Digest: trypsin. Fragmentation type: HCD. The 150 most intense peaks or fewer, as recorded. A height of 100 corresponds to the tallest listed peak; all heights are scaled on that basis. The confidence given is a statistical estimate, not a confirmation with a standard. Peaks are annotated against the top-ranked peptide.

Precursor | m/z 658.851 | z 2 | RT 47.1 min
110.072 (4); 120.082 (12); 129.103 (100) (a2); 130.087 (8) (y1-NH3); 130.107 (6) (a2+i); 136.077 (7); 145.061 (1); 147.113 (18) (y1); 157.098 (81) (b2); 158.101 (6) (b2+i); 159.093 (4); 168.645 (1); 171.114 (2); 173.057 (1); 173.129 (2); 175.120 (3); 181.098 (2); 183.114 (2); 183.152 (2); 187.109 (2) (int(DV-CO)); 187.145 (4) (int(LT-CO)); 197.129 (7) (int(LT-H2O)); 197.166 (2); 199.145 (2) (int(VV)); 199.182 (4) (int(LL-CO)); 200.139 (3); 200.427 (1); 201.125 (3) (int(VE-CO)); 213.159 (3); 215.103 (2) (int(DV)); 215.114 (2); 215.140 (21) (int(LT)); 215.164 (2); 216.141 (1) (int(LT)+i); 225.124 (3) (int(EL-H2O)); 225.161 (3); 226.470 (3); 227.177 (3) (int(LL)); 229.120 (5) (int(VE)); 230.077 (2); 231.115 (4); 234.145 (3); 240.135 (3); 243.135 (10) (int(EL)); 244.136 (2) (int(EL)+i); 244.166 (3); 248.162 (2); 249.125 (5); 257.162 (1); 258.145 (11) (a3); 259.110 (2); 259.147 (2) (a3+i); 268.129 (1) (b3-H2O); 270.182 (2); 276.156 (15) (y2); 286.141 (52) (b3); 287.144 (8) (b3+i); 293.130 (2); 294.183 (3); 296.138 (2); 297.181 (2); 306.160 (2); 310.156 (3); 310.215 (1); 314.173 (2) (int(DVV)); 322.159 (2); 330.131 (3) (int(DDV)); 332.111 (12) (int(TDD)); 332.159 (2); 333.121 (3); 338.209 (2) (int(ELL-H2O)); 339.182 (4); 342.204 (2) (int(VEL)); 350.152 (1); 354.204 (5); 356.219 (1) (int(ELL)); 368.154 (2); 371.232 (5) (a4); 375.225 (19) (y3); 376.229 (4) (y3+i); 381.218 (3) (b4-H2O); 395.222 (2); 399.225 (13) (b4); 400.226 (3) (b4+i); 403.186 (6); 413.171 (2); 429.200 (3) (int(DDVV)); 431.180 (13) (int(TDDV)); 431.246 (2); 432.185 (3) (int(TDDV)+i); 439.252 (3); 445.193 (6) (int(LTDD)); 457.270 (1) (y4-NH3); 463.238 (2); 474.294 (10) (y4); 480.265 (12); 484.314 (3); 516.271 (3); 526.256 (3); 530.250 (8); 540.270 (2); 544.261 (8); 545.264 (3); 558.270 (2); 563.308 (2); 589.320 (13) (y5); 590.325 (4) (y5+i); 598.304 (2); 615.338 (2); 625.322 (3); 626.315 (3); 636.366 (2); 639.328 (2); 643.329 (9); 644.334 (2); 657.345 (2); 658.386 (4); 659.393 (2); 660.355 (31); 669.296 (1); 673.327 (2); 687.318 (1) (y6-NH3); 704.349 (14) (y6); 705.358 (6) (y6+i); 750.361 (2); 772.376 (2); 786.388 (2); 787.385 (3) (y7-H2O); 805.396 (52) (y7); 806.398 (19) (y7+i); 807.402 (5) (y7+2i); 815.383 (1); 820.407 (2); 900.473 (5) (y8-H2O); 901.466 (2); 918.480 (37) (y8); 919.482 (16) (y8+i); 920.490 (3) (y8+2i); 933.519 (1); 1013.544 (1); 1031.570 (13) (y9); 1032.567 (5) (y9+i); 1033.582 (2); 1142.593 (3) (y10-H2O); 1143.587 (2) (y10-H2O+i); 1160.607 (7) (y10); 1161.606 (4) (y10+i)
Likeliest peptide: GVELLTDDVVEK
Match confidence: 80%
Competing matches: GVELLSEDVVEK, probability 20%
Different peptides fit this precursor.